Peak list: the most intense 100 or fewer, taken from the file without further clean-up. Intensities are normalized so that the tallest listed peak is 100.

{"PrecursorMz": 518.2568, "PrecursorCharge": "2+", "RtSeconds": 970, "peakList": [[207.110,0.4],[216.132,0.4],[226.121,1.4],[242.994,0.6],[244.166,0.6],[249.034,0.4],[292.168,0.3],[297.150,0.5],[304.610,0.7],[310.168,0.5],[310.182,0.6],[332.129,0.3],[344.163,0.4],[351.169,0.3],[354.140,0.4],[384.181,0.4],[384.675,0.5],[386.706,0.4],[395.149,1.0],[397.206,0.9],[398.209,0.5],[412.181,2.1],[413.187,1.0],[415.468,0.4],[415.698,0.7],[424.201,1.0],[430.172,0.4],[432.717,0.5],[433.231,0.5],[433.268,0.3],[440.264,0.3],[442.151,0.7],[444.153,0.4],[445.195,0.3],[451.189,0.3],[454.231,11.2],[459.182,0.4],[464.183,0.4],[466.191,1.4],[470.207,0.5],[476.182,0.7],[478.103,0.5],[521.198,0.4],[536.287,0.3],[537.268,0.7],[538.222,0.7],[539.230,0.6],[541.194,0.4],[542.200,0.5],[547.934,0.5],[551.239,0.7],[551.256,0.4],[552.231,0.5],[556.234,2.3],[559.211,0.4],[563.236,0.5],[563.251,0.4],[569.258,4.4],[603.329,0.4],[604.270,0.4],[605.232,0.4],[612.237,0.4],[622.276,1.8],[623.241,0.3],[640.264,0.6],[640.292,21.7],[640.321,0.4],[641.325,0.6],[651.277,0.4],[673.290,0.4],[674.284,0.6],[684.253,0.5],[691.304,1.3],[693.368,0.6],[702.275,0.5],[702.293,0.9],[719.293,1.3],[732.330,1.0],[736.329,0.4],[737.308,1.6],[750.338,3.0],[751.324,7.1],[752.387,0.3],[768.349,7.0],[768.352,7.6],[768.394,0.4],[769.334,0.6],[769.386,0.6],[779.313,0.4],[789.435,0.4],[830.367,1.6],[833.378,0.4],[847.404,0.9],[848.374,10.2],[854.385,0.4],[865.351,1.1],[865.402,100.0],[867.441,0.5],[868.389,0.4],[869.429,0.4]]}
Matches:
- AVPQADGSYK | 0.99
Monoisotopic mass: 1034.5033 Da
Matched intensity: 78%
Bonds covered: 7 of 9
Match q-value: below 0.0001
Protein match: 3-methylmercaptopropionyl-CoA dehydrogenase (CCNA_00078, A0A0H3C3Q3)
Position in protein: 181-190
Observed mass: 1034.499 Da
Order not fixed by the main ion series: A1-V2, Y9-K10
Peak identities:
- y8+, 865.40
- y6+, 640.29
- y4+, 454.23
- y8-NH3+, 848.37
- y7+, 768.35
- y7-NH3+, 751.32
- y5+, 569.26
- y7-H2O+, 750.34
- internal-PQADGS, 556.23
- internal-PQAD, 412.18
- b7-NH3+, 622.28
- internal-PQ, 226.12
- internal-PQAD isotope, 413.19
- y8-H2O++, 424.20
- y8-H2O+, 847.40
- y3+, 397.21
- y5-H2O+, 551.24
- y2+, 310.18
- y5-NH3+, 552.23
- y7++, 384.68
- y2-H2O+, 292.17

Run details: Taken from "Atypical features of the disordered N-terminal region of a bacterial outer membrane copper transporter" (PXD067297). Sample origin: Caulobacter vibrioides NA1000. Periplasmic/OM extraction with Zwittergent, FASP digestion with trypsin or trypsin/Glu-C, nanoElute C18 column, timsTOF Pro PASEF, Mascot search. Conditions of this sample: strain: NA1000; medium: PYE. Cleavage enzyme: trypsin. Mass spectrometer: timsTOF Pro.